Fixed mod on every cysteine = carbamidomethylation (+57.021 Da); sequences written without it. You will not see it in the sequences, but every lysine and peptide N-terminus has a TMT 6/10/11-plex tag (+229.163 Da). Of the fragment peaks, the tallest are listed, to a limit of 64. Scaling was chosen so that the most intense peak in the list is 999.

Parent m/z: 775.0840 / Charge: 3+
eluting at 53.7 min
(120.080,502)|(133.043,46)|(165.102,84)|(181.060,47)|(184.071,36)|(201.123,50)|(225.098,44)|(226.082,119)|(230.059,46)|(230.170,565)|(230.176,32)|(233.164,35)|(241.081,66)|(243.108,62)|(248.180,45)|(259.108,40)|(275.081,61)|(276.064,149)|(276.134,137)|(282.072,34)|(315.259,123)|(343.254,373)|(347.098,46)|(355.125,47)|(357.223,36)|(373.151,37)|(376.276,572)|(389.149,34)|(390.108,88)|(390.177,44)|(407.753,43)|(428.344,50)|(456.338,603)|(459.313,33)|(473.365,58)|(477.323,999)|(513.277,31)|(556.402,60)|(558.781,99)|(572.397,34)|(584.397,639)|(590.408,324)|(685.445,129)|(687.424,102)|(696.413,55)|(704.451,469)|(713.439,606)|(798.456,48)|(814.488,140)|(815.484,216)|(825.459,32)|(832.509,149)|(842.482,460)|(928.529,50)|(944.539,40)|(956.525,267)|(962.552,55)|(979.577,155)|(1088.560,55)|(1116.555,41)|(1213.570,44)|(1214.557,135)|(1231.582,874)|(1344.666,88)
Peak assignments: 376.276 [y(1)]; 477.323 [y(2)]; 590.408 [y(3)]; 704.451 [y(4)]; 832.509 [y(5)]; 979.577 [y(6)]; 343.254 [b(1)]; 456.338 [b(2)]; 584.397 [b(3)]; 713.439 [b(4)]; 842.482 [b(5)]; 956.525 [b(6)]; 1116.555 [b(7)]; 1231.582 [b(8)]; 1344.666 [b(9)]; 459.313 [y(2)-H2O]; 572.397 [y(3)-H2O]; 687.424 [y(4)-NH3]; 815.484 [y(5)-NH3]; 407.753 [y(5)-H2O^2+]; 962.552 [y(6)-NH3]; 696.413 [b(4)-NH3]; 825.459 [b(5)-NH3]; 1213.570 [b(8)-H2O]; 1214.557 [b(8)-NH3]; 315.259 [a(1)]; 428.344 [a(2)]; 556.402 [a(3)]; 685.445 [a(4)]; 814.488 [a(5)]; 928.529 [a(6)]; 1088.560 [a(7)]; 243.108 [int. QN]; 275.081 [int. NC]; 276.064 [int. CD]; 276.134 [int. FQ]; 389.149 [int. CDI]; 390.108 [int. NCD]; 390.177 [int. FQN]; 120.080 [imm. F]; 133.043 [imm. C(cam)]; 230.170 [intact tag]
Putative IDs:
#1 LLQEENCDIFQNLTK | secure
Modifications: only the fixed ones | Chemical formula: C96[13C]8H169N23[15N]2O32S | Precursor mass error: +0.3 ppm | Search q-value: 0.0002 | Measured neutral mass: 2322.230 Da

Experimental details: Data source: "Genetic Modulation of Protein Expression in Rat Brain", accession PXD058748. The sample material stems from Rattus norvegicus. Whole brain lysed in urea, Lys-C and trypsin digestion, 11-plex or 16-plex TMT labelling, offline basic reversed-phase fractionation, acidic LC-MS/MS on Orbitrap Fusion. Digestion enzyme: trypsin. Setup: Orbitrap Fusion, HCD.